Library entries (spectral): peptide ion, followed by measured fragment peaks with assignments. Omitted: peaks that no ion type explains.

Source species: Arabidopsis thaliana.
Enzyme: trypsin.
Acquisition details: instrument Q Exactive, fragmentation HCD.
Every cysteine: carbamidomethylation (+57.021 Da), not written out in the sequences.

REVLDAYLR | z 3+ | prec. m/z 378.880
136.075   46 (Imm-Y) | 158.092   6 (y1-NH3) |
175.118   38 (y1) | 207.113   8 (internal-AY-CO) |
229.119   6 (internal-EV) | 235.106   4 (internal-AY) |
258.156   3 (a2) | 269.124   5 (b2-NH3) |
271.175   13 (y2-NH3) | 286.150   31 (b2) |
288.202   53 (y2) | 350.134   4 (internal-DAY) |
357.224   42 (a3) | 385.219   100 (b3) |
434.239   6 (y3-NH3) | 451.265   55 (y3) |
470.307   15 (a4) | 498.302   27 (b4) |
522.302   42 (y4) | 596.301   3 (b5-NH3) |
613.329   58 (b5) | 619.317   9 (y5-H2O) |
637.329   53 (y5) | 684.366   9 (b6)
Probability: 0.99

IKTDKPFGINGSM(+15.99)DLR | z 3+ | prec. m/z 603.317
120.081   15 (Imm-F) | 175.119   28 (y1) |
242.186   27 (b2) | 288.203   100 (y2) |
345.177   13 (internal-KTD) | 611.793   19 (y11++) |
630.317   15 (y6-CH4SO) | 675.845   17 (y12++) |
694.319   27 (y6) | 744.358   29 (y7-CH4SO) |
751.883   23 (y14-CH4SO++) | 752.380   28 (y14-CH4SO++ 13C) |
783.882   63 (y14++) | 808.361   44 (y7) |
847.932   19 (y15++) | 887.497   15 (b8) |
978.468   14 (y9) | 1158.591   27 (y11-CH4SO) |
1222.589   36 (y11)
Probability: 0.99